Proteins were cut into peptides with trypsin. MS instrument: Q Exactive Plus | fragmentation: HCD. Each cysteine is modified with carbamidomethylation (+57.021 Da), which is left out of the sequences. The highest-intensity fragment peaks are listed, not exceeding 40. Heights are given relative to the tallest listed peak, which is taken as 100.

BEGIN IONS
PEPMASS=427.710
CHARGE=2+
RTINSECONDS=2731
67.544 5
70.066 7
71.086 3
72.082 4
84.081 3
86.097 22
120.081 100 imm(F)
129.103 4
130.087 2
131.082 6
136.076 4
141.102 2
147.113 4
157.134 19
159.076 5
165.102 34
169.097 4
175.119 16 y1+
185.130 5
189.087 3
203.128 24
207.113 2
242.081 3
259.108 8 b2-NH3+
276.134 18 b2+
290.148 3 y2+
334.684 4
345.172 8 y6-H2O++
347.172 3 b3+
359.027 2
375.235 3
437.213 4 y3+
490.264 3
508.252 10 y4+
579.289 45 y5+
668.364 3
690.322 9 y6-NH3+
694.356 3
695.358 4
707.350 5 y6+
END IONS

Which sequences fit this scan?
FQAAFDR (almost certain)

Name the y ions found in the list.
y1, y2, y3, y4, y5 and y6.

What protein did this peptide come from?
Acetyl-CoA carboxylase (WBGene00095227, A0A2A6CU41, Pristionchus pacificus), residues 857 to 863.

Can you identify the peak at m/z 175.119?
For m/z 175.119, the assignment is y1+: the last residue (R), charge 1+.

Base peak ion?
It is imm(F) at m/z 120.081: the immonium ion of phenylalanine.